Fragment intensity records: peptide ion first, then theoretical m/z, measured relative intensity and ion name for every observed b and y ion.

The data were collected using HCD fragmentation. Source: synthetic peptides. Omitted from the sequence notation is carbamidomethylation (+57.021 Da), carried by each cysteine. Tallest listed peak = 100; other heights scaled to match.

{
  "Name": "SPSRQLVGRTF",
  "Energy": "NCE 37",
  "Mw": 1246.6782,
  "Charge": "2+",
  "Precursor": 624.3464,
  "peaks": {"166.09": [100.0, "y1"], "185.09": [39.1, "b2"], "267.13": [95.7, "y2"], "428.23": [34.8, "b4"], "480.26": [47.8, "y4"], "491.28": [21.7, "b9(2+)"], "556.28": [17.4, "b5"], "579.32": [39.1, "y5"], "669.37": [39.1, "b6"], "692.41": [39.1, "y6"], "768.44": [34.8, "b7"], "820.47": [39.1, "y7"], "825.46": [34.8, "b8"]}
}

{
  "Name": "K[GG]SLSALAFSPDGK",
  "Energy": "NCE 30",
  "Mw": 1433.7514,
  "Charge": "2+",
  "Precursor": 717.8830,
  "peaks": {"147.11": [13.0, "y1"], "204.13": [36.0, "y2"], "319.16": [17.0, "y3"], "330.18": [19.0, "b2"], "416.21": [100.0, "y4"], "443.26": [32.0, "b3"], "503.25": [49.0, "y5"], "530.29": [11.0, "b4"], "601.33": [17.0, "b5"], "650.31": [33.0, "y6"], "714.41": [23.0, "b6"], "721.35": [42.0, "y7"], "785.45": [15.0, "b7"], "834.44": [32.0, "y8"], "905.47": [30.0, "y9"], "932.52": [19.0, "b8"], "992.50": [61.0, "y10"], "1019.55": [16.0, "b9"], "1105.59": [47.0, "y11"], "1192.62": [28.0, "y12"], "1231.63": [6.0, "b11"]}
}

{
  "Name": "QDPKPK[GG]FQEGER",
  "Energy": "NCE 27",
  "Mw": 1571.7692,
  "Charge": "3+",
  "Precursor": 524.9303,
  "peaks": {"175.12": [3.0, "y1"], "244.09": [15.0, "b2"], "309.65": [2.0, "y5(2+)"], "361.18": [14.0, "y3"], "383.18": [2.0, "y6(2+)"], "469.24": [2.0, "b4"], "478.25": [4.0, "b7(2+)"], "490.23": [23.0, "y4"], "504.25": [2.0, "y7(2+)"], "552.78": [41.0, "y8(2+)"], "566.29": [3.0, "b5"], "616.82": [7.0, "y9(2+)"], "618.28": [15.0, "y5"], "665.35": [100.0, "y10(2+)"], "722.86": [3.0, "y11(2+)"], "765.35": [7.0, "y6"], "1104.54": [8.0, "y8"]}
}

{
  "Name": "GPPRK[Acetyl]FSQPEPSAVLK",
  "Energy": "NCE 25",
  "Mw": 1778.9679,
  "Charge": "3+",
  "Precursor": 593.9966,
  "peaks": {"147.11": [3.0, "y1"], "155.08": [6.0, "b2"], "260.20": [2.0, "y2"], "307.70": [3.0, "y6(2+)"], "363.21": [8.0, "b6(2+)"], "406.72": [8.0, "b7(2+)"], "420.74": [58.0, "y8(2+)"], "470.75": [57.0, "b8(2+)"], "484.77": [1.0, "y9(2+)"], "519.28": [4.0, "b9(2+)"], "528.29": [1.0, "y10(2+)"], "578.34": [2.0, "b5"], "583.80": [20.0, "b10(2+)"], "614.39": [43.0, "y6"], "711.36": [1.0, "b13(2+)"], "725.41": [8.0, "b6"], "743.43": [5.0, "y7"], "760.90": [3.0, "b14(2+)"], "764.93": [2.0, "y13(2+)"], "812.44": [6.0, "b7"], "813.45": [39.0, "y14(2+)"], "817.44": [3.0, "b15(2+)"], "840.48": [100.0, "y8"], "940.50": [34.0, "b8"], "968.54": [2.0, "y9"], "1055.57": [3.0, "y10"]}
}

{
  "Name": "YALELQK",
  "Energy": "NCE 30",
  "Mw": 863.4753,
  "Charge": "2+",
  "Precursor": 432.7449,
  "peaks": {"147.11": [18.0, "y1"], "235.11": [53.0, "b2"], "259.15": [2.0, "y4(2+)"], "275.17": [22.0, "y2"], "315.69": [6.0, "y5(2+)"], "348.19": [5.0, "b3"], "388.26": [37.0, "y3"], "477.23": [4.0, "b4"], "517.30": [30.0, "y4"], "630.38": [100.0, "y5"], "701.42": [71.0, "y6"]}
}

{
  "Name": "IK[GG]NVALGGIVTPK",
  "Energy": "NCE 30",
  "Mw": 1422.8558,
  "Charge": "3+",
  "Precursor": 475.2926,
  "peaks": {"147.11": [5.0, "y1"], "244.17": [45.0, "y2"], "279.19": [5.0, "y5(2+)"], "285.17": [3.0, "b4(2+)"], "307.70": [1.0, "y6(2+)"], "320.69": [7.0, "b5(2+)"], "345.21": [24.0, "y3"], "356.23": [4.0, "b2"], "377.23": [2.0, "b6(2+)"], "392.75": [3.0, "y8(2+)"], "444.28": [27.0, "y4"], "470.27": [9.0, "b3"], "557.37": [7.0, "y5"], "569.34": [46.0, "b4"], "614.39": [26.0, "y6"], "640.38": [68.0, "b5"], "671.41": [100.0, "y7"], "753.46": [4.0, "b6"], "784.49": [39.0, "y8"], "855.53": [3.0, "y9"], "867.50": [8.0, "b8"], "980.59": [2.0, "b9"]}
}

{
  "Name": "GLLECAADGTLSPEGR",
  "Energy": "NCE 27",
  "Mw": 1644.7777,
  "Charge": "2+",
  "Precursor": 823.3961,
  "peaks": {"171.11": [15.0, "b2"], "175.12": [7.0, "y1"], "232.14": [24.0, "y2"], "284.20": [33.0, "b3"], "413.24": [17.0, "b4"], "458.24": [100.0, "y4"], "545.27": [76.0, "y5"], "658.35": [31.0, "y6"], "759.40": [21.0, "y7"], "816.42": [71.0, "y8"], "830.37": [5.0, "b8"], "887.39": [4.0, "b9"], "931.45": [44.0, "y9"], "1002.49": [48.0, "y10"], "1073.52": [35.0, "y11"], "1188.56": [6.0, "b12"], "1233.55": [51.0, "y12"], "1362.60": [20.0, "y13"], "1414.65": [3.0, "b14"], "1475.68": [4.0, "y14"]}
}

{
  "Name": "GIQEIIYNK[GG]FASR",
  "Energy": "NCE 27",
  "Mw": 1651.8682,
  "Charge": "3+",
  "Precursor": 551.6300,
  "peaks": {"171.11": [49.0, "b2"], "175.12": [11.0, "y1"], "240.63": [3.0, "y4(2+)"], "262.15": [28.0, "y2"], "299.17": [24.0, "b3"], "333.19": [56.0, "y3"], "361.70": [14.0, "y5(2+)"], "418.72": [27.0, "y6(2+)"], "428.21": [26.0, "b4"], "480.26": [100.0, "y4"], "500.25": [98.0, "y7(2+)"], "541.30": [19.0, "b5"], "556.80": [75.0, "y8(2+)"], "613.34": [32.0, "y9(2+)"], "654.38": [6.0, "b6"], "677.86": [35.0, "y10(2+)"], "722.39": [35.0, "y5"], "741.89": [60.0, "y11(2+)"], "817.45": [3.0, "b7"], "836.44": [63.0, "y6"], "999.50": [94.0, "y7"], "1112.58": [37.0, "y8"], "1225.67": [12.0, "y9"]}
}

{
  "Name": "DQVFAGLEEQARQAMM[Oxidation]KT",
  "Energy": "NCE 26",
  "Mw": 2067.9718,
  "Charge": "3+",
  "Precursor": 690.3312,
  "peaks": {"244.09": [80.0, "b2"], "248.16": [2.0, "y2"], "343.16": [31.0, "b3"], "395.20": [1.0, "y3"], "490.23": [5.0, "b4"], "526.24": [2.0, "y4"], "561.27": [4.0, "b5"], "605.29": [2.0, "y10(2+)"], "669.81": [5.0, "y11(2+)"], "726.35": [4.0, "y12(2+)"], "754.86": [37.0, "y13(2+)"], "790.38": [42.0, "y14(2+)"], "863.92": [100.0, "y15(2+)"], "881.43": [5.0, "y7"], "913.45": [59.0, "y16(2+)"]}
}

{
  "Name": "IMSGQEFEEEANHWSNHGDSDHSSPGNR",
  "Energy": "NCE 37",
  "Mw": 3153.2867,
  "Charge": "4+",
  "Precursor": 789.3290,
  "peaks": {"175.12": [29.0, "y1"], "245.13": [43.0, "b2"], "332.16": [6.0, "b3"], "346.18": [4.0, "y3"], "377.68": [11.0, "y7(2+)"], "443.24": [73.0, "y4"], "478.71": [8.0, "y9(2+)"], "530.27": [40.0, "y5"], "536.23": [6.0, "y10(2+)"], "564.74": [11.0, "y11(2+)"], "597.25": [3.0, "y16(3+)"], "617.30": [65.0, "y6"], "633.27": [27.0, "y12(2+)"], "635.27": [4.0, "y17(3+)"], "658.94": [4.0, "y18(3+)"], "690.29": [9.0, "y13(2+)"], "733.63": [5.0, "b19(3+)"], "733.80": [19.0, "y14(2+)"], "754.36": [100.0, "y7"], "787.99": [6.0, "y21(3+)"], "826.84": [25.0, "y15(2+)"], "837.01": [9.0, "y22(3+)"], "869.39": [13.0, "y8"], "880.02": [3.0, "y23(3+)"], "895.37": [22.0, "y16(2+)"], "952.39": [14.0, "y17(2+)"], "956.42": [42.0, "y9"], "987.91": [18.0, "y18(2+)"], "1052.43": [15.0, "y19(2+)"], "1071.44": [16.0, "y10"], "1099.95": [5.0, "b19(2+)"], "1116.96": [14.0, "y20(2+)"], "1128.47": [43.0, "y11"], "1181.48": [12.0, "y21(2+)"], "1255.01": [13.0, "y22(2+)"], "1265.53": [16.0, "y12"], "1319.53": [4.0, "y23(2+)"], "1379.57": [10.0, "y13"], "1466.60": [19.0, "y14"], "1652.68": [9.0, "y15"]}
}

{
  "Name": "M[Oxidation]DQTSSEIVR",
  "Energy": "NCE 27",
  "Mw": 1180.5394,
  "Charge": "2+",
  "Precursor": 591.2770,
  "peaks": {"175.12": [28.0, "y1"], "263.07": [61.0, "b2"], "274.19": [26.0, "y2"], "345.69": [1.0, "y6(2+)"], "387.27": [22.0, "y3"], "391.13": [59.0, "b3"], "460.25": [6.0, "y8(2+)"], "492.18": [21.0, "b4"], "516.31": [16.0, "y4"], "579.21": [3.0, "b5"], "603.35": [43.0, "y5"], "690.38": [84.0, "y6"], "791.43": [100.0, "y7"], "795.28": [2.0, "b7"], "908.37": [2.0, "b8"], "919.48": [41.0, "y8"], "1007.43": [1.0, "b9"], "1034.51": [18.0, "y9"]}
}